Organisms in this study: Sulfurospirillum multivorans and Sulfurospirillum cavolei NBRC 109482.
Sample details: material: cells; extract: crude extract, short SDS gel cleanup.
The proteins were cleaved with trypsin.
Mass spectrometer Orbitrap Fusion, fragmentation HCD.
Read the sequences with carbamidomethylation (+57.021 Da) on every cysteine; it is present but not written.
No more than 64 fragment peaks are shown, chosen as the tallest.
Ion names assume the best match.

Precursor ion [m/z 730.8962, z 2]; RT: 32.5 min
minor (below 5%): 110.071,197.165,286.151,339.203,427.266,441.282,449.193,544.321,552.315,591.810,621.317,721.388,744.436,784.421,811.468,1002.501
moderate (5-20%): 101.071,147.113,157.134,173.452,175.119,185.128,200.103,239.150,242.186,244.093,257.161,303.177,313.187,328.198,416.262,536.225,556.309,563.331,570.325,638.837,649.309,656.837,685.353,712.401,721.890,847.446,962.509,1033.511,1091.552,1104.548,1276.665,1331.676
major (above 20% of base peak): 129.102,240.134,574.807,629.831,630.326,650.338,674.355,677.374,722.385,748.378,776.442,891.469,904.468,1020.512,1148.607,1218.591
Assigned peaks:
1020.512: y8
1148.607: y9
891.469: y7
674.355: y11 2+
630.326: y10-NH3 2+
629.831: y10-H2O 2+
574.807: y9 2+
776.442: y6
677.374: y5
722.385: p-NH3 2+
638.837: y10 2+
313.187: b3
175.119: y1
185.128: b2
303.177: y2
157.134: a2
563.331: y4
570.325: b5
721.890: p-H2O 2+
200.103: int AQ
416.262: y3
1276.665: y10
257.161: int QK
685.353: b6
101.071: Q immonium
328.198: int AQK
1002.501: y8-H2O
441.282: b4
552.315: b5-H2O
784.421: b7
286.151: y2-NH3
Potential peptides: {"IAQKEDVNFIQR": "firm"}
PTMs: none | Molecular formula: C64H105N19O20 | Theoretical neutral mass: 1459.7783 Da | Precursor error: -0.3 ppm | Protein's organism: Sulfurospirillum multivorans | Stretches of unproven order: none